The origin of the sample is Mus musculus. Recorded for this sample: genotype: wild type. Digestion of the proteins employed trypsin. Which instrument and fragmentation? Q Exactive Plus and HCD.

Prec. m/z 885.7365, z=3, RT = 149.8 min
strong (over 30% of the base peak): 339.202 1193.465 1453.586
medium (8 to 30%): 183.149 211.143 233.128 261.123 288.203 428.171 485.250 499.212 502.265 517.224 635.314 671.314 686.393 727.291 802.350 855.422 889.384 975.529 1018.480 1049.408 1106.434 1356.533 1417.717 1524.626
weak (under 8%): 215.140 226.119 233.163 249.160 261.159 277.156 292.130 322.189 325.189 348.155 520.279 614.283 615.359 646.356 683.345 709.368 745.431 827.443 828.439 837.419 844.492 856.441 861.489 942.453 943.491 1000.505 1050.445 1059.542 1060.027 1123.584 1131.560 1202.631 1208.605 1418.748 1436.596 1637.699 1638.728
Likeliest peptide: TASDAAPLQYLAPYSGC(+57.02)SMGEYFR
How sure: 0.99
Mods: carbamidomethylation on C17
Theoretical neutral mass: 2654.1781 Da
Precursor error: +3.6 ppm
Explained intensity: 73%
Backbone bonds with an ion: 15 of 23
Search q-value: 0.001
Organism: Mus musculus
Cleavage: one end was not made by the enzyme
Order taken from the database: T1-A6, L8-Q9, G20-E21, F23-R24
Interpreted peaks: 322.189 -> y2; 485.250 -> y3; 671.314 -> y5; 802.350 -> y6; 889.384 -> y7; 1049.408 -> y8; 1106.434 -> y9; 1193.465 -> y10; 1356.533 -> y11; 1453.586 -> y12; 727.291 -> y12^2+; 1524.626 -> y13; 1637.699 -> y14; 517.224 -> b6; 614.283 -> b7; 855.422 -> b9; 1018.480 -> b10; 1131.560 -> b11; 428.171 -> b5-18; 499.212 -> b6-18; 837.419 -> b9-18; 183.149 -> PL-28 internal; 211.143 -> PL internal; 233.128 -> PY-28 internal; 249.160 -> YL-28 internal; 261.123 -> PY internal; 277.156 -> YL internal; 292.130 -> QY internal; 339.202 -> PLQ internal; 348.155 -> PYS internal; 502.265 -> PLQY internal